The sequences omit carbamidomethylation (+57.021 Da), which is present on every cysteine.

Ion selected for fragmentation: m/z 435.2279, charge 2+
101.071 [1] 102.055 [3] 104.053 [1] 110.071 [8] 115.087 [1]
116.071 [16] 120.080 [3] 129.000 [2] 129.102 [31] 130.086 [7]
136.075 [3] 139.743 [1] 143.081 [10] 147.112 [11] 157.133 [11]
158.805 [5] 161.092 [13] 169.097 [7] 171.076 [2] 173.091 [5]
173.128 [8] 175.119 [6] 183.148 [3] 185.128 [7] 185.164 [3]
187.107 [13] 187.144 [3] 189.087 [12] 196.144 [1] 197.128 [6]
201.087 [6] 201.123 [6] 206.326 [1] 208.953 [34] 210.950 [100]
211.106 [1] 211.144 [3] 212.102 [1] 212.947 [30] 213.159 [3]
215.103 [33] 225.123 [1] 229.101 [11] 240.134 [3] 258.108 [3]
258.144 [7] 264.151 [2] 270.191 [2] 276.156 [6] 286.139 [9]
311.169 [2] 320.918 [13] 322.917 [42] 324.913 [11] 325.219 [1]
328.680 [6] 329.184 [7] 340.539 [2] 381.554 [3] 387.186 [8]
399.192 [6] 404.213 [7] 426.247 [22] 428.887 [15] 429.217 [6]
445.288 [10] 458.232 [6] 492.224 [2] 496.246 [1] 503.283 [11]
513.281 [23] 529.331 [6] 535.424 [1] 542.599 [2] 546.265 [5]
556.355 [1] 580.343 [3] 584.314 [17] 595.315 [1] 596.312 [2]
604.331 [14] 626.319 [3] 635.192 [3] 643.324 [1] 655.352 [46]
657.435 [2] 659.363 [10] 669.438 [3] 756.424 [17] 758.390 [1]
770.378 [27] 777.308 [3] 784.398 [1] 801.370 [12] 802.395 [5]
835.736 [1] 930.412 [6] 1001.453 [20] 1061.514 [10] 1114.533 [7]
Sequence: VDAASPGPR 0.99
Formula: C36H60N12O13
Precursor error: +1.1 ppm
Intensity explained: 23%
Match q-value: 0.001
Protein match: Bridge-like lipid transfer protein family member 1 (BLTP1, Q2LD37)
Organism: Homo sapiens
Measured neutral mass: 868.441 Da
Residues whose order the peaks leave open: P6-P8
Ions assigned:
ion	m/z
y_1	175.119
a_2	187.107
b_2	215.103
int DAA	258.108
a_3	258.144
b_3	286.139
y_4	426.247
y_5-NH3	496.246
y_5	513.281
y_6	584.314
y_7	655.352
y_8	770.378

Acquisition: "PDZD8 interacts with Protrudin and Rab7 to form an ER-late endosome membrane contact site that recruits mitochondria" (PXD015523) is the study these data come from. The sample was obtained from Homo sapiens. Sample details: strain: HCT116; material: cells; treatment: DSP crosslinking; extract: immunoprecipitation, on-bead tryptic digest. Enzyme: trypsin. For these measurements the instrument was Q Exactive Plus. These are deconvoluted peaks, so an ion of higher charge, the precursor included, can appear at its 1+ m/z.